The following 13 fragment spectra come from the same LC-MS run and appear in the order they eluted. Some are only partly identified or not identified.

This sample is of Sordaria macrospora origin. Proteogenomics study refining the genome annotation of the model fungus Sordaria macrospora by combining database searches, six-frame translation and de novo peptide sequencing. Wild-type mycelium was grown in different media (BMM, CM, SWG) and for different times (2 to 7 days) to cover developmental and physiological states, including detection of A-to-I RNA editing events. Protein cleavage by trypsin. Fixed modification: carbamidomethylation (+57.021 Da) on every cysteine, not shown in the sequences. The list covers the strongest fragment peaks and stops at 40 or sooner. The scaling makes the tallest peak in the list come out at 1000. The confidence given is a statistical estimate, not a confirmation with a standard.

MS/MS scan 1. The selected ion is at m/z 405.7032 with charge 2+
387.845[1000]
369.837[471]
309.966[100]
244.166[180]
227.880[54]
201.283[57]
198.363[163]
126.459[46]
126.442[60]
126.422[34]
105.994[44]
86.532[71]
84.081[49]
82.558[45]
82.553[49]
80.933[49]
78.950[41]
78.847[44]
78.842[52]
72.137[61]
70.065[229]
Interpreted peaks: 244.17 y2+, 70.07 imm. P, 84.08 imm. K-NH3
First choice: NPEPEPK 25%; else another sequence or form 75%

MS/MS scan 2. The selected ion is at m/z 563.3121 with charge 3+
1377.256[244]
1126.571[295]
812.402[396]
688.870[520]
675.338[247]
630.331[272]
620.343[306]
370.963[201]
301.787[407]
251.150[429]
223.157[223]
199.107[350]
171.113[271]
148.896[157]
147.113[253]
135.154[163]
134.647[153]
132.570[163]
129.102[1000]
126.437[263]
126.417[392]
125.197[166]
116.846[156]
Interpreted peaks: 147.11 y1+, 675.34 y6+, 812.40 y7+, 620.34 y11++, 688.87 y12++, 199.11 b2+, 129.10 y1-H2O+, 171.11 a2+
First choice: TPIHLVSKHNNAQTK 90%
Precursor mass error: -1.2 ppm

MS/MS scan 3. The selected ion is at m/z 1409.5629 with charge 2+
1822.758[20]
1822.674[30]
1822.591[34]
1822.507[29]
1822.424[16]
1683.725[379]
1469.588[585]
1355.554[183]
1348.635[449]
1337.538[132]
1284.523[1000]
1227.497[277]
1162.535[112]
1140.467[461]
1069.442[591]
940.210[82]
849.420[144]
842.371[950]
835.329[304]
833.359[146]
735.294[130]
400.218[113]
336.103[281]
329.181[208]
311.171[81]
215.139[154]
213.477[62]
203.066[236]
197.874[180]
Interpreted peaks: none
First choice: no reliable match

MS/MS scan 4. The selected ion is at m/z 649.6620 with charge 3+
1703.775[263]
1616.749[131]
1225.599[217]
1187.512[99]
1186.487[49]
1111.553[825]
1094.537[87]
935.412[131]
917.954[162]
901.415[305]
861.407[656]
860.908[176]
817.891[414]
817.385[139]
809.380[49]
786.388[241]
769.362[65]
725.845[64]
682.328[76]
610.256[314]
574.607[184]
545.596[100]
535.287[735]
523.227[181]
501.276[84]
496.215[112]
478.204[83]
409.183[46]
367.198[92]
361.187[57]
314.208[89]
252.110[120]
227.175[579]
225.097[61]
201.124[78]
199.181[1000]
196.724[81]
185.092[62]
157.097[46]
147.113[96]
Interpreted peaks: none
First choice: unknown

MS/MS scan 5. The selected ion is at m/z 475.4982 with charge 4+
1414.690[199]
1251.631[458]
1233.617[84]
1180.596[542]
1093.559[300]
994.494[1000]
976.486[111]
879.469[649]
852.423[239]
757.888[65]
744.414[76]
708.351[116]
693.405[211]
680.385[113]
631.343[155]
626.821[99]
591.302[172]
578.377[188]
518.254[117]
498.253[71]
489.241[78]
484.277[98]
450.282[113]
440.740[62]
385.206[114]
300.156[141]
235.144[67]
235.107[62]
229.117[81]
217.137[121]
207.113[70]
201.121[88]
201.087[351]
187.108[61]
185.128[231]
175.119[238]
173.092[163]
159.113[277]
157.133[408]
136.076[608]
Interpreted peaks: none
First choice: none found
Part of the spectrum fits: ALAEVYASVDGEDKFKR (4+), giving 175.12 y1+, 185.13 b2+, 385.21 b4+, 450.28 y3+, 484.28 b5+, 578.38 y4+, 693.41 y5+, 879.47 y7+, 994.49 y8+, 1093.56 y9+, 1180.60 y10+, 1251.63 y11+, 1414.69 y12+

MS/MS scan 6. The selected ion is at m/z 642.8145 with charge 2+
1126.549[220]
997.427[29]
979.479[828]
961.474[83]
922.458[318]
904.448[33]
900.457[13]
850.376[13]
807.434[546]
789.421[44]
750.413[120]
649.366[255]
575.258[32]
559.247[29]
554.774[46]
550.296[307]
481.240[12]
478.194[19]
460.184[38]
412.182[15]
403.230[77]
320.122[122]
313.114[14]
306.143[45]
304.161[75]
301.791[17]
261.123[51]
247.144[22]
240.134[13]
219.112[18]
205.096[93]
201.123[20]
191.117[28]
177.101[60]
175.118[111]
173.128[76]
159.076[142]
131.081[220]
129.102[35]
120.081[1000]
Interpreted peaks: none
First choice: none found

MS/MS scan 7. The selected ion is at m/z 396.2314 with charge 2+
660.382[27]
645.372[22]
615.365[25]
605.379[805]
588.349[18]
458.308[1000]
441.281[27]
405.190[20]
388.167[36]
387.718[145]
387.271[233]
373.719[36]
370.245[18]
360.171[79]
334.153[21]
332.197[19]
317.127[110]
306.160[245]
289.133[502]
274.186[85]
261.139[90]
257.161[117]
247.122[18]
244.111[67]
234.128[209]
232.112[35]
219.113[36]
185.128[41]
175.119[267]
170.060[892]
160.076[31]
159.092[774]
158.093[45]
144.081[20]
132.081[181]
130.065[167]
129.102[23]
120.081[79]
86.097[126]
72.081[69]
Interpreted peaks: 175.12 y1+, 387.27 y3+, 458.31 y4+, 605.38 y5+, 370.25 y3-NH3+, 441.28 y4-NH3+, 588.35 y5-NH3+, 158.09 a2+, 72.08 imm. V, 86.10 imm. L/I, 120.08 imm. F
First choice: NAFAVIR selected as M+1 50%; else KAGTKMR 10%; else another sequence or form 40%
The fragments do not clearly separate these candidates.

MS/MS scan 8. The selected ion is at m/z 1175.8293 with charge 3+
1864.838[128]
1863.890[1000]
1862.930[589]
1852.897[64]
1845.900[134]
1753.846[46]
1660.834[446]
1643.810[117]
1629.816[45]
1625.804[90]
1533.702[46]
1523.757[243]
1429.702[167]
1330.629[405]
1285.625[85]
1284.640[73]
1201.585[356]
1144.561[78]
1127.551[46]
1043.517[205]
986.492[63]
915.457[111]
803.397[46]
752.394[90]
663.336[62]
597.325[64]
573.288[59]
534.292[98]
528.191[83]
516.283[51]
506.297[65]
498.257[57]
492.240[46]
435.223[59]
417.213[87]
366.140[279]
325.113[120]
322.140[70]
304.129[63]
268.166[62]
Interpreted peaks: none
First choice: unassigned

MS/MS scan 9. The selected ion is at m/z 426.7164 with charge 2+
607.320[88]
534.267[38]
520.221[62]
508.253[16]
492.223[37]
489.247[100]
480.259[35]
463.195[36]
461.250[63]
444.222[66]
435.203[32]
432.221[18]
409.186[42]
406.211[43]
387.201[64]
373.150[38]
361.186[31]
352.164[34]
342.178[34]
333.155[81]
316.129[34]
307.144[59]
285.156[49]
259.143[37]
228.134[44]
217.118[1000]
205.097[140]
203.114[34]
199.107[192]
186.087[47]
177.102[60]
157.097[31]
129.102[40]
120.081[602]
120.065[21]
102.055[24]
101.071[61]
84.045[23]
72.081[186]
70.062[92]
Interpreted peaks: none
First choice: unidentified

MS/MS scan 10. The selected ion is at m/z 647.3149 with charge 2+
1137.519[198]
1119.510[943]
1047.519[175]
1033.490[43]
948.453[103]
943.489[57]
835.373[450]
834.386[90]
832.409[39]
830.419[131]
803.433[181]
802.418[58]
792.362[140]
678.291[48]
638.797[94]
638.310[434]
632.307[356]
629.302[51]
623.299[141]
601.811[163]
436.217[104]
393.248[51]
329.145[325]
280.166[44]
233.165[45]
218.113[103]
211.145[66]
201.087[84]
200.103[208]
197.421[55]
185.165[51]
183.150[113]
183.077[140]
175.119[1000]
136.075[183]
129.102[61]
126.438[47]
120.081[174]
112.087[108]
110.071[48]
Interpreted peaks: none
First choice: no confident match

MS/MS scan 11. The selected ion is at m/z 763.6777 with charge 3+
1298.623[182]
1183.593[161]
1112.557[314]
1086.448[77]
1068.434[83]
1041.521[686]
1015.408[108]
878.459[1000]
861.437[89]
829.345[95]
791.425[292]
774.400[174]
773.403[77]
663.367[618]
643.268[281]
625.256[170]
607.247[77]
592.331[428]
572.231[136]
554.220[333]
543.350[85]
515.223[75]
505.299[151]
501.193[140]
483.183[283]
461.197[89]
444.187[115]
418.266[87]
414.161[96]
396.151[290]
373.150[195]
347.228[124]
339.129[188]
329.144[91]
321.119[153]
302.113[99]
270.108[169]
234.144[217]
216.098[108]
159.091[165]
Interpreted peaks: none
First choice: none found

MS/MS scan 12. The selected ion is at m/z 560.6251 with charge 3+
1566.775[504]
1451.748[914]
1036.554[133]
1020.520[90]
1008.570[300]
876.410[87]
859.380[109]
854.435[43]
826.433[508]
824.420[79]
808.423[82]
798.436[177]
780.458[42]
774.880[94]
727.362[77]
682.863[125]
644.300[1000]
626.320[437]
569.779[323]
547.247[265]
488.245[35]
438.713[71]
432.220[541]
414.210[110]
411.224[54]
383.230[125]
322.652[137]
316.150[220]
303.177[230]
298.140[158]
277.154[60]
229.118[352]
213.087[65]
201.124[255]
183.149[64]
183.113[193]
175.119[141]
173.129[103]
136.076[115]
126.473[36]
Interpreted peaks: none
First choice: not identified

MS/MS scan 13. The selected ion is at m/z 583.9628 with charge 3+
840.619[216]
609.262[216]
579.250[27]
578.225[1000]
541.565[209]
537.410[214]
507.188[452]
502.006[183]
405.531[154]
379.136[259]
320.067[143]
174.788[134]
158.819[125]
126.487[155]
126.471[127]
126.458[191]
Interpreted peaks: none
First choice: no confident match